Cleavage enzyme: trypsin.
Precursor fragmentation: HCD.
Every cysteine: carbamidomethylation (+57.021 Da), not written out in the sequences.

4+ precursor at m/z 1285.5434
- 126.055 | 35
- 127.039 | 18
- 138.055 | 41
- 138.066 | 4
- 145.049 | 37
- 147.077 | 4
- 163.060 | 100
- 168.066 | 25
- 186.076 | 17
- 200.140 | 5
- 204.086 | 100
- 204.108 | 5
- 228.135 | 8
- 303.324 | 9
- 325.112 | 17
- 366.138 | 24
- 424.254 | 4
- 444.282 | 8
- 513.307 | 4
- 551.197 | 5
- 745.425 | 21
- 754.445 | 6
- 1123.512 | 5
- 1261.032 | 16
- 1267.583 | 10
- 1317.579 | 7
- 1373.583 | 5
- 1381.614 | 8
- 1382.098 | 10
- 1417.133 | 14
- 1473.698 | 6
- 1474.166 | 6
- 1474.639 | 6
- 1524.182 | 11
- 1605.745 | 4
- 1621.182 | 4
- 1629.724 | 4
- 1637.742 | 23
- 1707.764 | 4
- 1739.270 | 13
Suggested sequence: unidentified